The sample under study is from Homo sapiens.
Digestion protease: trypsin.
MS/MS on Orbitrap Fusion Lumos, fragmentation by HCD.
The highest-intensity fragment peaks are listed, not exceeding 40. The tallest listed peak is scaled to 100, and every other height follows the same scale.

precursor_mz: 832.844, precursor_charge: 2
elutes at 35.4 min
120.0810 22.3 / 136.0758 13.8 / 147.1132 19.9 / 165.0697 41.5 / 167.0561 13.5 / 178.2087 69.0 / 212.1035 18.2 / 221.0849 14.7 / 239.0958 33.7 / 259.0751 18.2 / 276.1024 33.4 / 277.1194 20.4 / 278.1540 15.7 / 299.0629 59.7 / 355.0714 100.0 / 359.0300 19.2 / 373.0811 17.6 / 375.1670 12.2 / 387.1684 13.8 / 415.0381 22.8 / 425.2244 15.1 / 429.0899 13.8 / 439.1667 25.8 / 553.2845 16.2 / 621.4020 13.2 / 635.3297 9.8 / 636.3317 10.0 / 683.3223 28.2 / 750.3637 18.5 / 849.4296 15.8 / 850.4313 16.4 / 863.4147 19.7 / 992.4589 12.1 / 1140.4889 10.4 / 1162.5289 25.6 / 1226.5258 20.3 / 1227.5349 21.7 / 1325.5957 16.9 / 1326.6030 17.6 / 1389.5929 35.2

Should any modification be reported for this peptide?
Yes, specifically oxidation on M1 and oxidation on M5.

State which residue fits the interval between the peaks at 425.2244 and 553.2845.
Difference 128.0601, in line with glutamine (Q) (residue mass 128.0586).

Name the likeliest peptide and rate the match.
M(ox)QYSM(ox)EYFQFMK [99%]

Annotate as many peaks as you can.
120.0810 -> immonium F, 136.0758 -> immonium Y, 147.1132 -> y1+, 212.1035 -> b2-CH4SO+, 259.0751 -> b2-NH3+, 276.1024 -> b2+, 278.1540 -> y2+, 375.1670 -> b3-CH4SO+, 425.2244 -> y3+, 439.1667 -> b3+, 553.2845 -> y4+, 683.3223 -> y5-NH3+, 863.4147 -> y6+, 992.4589 -> y7+, 1162.5289 -> y9-CH4SO+, 1226.5258 -> y9+, 1227.5349 -> y9+ isotope, 1325.5957 -> y10-CH4SO+, 1326.6030 -> y10-CH4SO+ isotope, 1389.5929 -> y10+

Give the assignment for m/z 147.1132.
The annotation at m/z 147.1132 is y1+, which stands for the last residue (K), charge 1+.